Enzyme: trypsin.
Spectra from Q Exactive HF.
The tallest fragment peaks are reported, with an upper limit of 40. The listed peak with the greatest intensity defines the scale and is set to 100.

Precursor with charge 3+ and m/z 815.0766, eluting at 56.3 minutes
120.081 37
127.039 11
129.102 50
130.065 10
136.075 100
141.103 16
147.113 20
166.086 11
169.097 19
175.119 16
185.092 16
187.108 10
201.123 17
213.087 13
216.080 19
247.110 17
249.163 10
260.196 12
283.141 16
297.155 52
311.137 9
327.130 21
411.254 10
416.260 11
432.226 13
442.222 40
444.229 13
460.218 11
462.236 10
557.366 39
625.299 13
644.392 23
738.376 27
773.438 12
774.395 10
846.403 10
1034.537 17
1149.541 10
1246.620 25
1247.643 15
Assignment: GEKFYIPAQYPDNFESPSLIK, 99%
PTMs: none
Chemical formula: C115H167N25O34
Calculated monoisotopic mass: 2442.2107 Da
Precursor error: -1.1 ppm
Matched intensity: 70%
Backbone bonds with an ion: 10 of 20
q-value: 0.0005
Observed mass: 2442.208 Da
Order not fixed by the main ion series: G1-F4, P7-Q9, P11-F14, P17-L19
Interpreted peaks: {"120.081": "immonium F", "129.102": "y1-18", "136.075": "immonium Y", "141.103": "int PA-28", "147.113": "y1", "169.097": "int PA", "185.092": "int SP", "201.123": "int SL", "213.087": "int PD", "260.196": "y2", "297.155": "b3-18", "311.137": "int FY", "327.130": "int PDN", "444.229": "b4-18", "460.218": "int PAQY", "462.236": "b4", "557.366": "y5", "625.299": "b5", "644.392": "y6", "738.376": "b6", "773.438": "y7", "1034.537": "b9", "1246.620": "y11"}